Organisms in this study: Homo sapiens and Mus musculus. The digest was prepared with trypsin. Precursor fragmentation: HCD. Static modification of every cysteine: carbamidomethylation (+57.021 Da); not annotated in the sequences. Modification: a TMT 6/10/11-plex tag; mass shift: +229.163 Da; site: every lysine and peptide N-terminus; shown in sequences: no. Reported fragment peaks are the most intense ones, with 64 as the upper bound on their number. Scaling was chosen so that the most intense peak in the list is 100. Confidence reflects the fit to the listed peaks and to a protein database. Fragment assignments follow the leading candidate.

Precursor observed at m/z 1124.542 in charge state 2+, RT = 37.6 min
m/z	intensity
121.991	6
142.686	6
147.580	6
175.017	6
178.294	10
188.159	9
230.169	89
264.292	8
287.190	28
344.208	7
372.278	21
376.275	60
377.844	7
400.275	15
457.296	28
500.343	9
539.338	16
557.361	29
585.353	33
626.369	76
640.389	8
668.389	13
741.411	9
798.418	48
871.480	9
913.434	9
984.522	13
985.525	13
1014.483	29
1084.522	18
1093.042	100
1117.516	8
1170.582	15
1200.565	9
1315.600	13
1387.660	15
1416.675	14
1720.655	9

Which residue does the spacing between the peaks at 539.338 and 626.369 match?
It works out to 87.031, which fits serine (S) (residue mass 87.032).

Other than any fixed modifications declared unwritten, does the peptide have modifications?
Yes, this peptide has oxidation on M5.

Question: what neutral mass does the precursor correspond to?
It comes to 2247.069 Da, via (m/z − 1.00728) × 2.

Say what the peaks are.
ion	m/z
tag ion	230.17
b1	287.19
a2	372.28
y1	376.28
b2	400.28
b3	457.30
y2	539.34
a4	557.36
b4	585.35
y3	626.37
b5-CH4SO	668.39
y5	798.42
y6	913.43
b8-CH4SO	984.52
b8-CH4SO M+1	985.53
y7	1014.48
y9	1200.57

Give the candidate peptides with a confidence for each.
GLGQM(ox)TTNADTDGDSYK, probability 99%

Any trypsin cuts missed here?
No.

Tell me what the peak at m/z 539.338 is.
The peak at m/z 539.338 belongs to y2, i.e. the last 2 residues (YK), charge 1+.

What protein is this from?
Beta-adducin (Add2, Q9QYB8, Mus musculus), residues 664 to 680.

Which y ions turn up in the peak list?
y1, y2, y3, y5, y6, y7 and y9.